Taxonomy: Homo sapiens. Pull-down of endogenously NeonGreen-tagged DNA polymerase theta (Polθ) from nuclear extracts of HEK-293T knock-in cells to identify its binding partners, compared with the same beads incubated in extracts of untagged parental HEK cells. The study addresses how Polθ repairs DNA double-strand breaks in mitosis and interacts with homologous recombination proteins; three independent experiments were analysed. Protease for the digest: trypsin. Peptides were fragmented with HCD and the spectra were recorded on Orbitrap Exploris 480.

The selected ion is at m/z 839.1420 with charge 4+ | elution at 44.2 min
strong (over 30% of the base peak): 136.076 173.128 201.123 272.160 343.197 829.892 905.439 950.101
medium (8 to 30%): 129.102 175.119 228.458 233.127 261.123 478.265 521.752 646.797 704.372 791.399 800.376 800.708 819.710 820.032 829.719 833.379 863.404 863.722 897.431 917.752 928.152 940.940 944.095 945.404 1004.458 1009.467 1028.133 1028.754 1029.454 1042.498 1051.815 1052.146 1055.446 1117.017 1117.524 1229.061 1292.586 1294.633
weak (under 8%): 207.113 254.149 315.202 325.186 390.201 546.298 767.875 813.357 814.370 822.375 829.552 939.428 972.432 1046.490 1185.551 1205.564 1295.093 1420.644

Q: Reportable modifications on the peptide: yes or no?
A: No modification to report.

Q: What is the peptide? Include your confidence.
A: {"SLAAYPYMSHSQHSPYLQSYHNSSAAAQTR": 0.99}

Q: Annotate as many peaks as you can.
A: 173.128 is a2 | 950.101 is y25(3+) | 272.160 is b3 | 201.123 is b2 | 136.076 is immonium Y | 905.439 is y9 | 343.197 is b4 | 1052.146 is y28(3+)+i | 897.431 is b8 | 1004.458 is y26(3+) | 791.399 is y8 | 1042.498 is y10 | 521.752 is y10(2+) | 940.940 is y17(2+) | 1117.524 is y20(2+)+i | 261.123 is int(YP) | 1292.586 is y12 | 1009.467 is y18(2+) | 233.127 is int(YP-CO) | 1229.061 is y22(2+) | 1051.815 is y28(3+) | 1028.133 is y27(3+) | 1117.017 is y20(2+) | 819.710 is y22(3+) | 175.119 is y1 | 917.752 is y24(3+) | 704.372 is y7 | 863.404 is y23(3+) | 646.797 is y12(2+) | 1205.564 is y11 | 325.186 is b4-H2O | 1185.551 is y21(2+) | 254.149 is b3-H2O | 546.298 is y5 | 1420.644 is y13 | 315.202 is a4